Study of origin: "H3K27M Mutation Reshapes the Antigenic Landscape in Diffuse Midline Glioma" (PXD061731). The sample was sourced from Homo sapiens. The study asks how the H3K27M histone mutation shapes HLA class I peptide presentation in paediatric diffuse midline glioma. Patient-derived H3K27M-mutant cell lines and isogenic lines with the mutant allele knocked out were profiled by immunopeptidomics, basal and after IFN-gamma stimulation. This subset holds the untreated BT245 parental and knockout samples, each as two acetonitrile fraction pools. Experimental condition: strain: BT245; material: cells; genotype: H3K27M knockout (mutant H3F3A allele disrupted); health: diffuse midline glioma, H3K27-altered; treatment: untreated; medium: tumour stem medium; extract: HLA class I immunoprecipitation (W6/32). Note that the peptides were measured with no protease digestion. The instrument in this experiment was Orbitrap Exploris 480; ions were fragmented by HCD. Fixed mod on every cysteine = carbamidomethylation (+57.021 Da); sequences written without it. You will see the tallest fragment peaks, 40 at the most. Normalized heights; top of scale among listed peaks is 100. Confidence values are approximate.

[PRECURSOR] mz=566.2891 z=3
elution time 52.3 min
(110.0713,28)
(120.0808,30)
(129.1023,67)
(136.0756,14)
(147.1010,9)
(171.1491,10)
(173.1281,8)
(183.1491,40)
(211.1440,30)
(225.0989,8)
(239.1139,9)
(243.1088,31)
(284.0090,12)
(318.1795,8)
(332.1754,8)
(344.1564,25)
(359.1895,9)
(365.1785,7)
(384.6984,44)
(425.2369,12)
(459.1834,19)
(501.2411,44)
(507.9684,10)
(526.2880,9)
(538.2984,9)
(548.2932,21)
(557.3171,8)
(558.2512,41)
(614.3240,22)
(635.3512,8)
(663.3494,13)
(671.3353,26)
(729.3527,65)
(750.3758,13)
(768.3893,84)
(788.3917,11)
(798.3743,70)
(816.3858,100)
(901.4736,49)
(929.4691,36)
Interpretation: RETNLDSLPLVDTHS, probability 0.99
Modified residues: none; Molecular formula: C71H117N21O27; Monoisotopic mass: 1695.8428 Da; Precursor mass error: +1.6 ppm; Organism: Homo sapiens
Labelled peaks: {"243.1088": "y2 +HS", "344.1564": "y3 +T", "459.1834": "y4 +D", "558.2512": "y5 +V", "671.3353": "y6 +L", "768.3893": "y7 +P", "384.6984": "y7++", "501.2411": "b4", "614.3240": "b5 +L", "729.3527": "b6 +D", "365.1785": "b6++", "816.3858": "b7 +S", "929.4691": "b8 +L", "225.0989": "y2-H2O", "750.3758": "y7-H2O", "798.3743": "b7-H2O", "788.3917": "a7", "901.4736": "a8", "183.1491": "LP-CO internal", "211.1440": "LP internal", "239.1139": "TH internal", "425.2369": "PLVD internal", "526.2880": "PLVDT internal", "663.3494": "PLVDTH internal", "110.0713": "imm H"}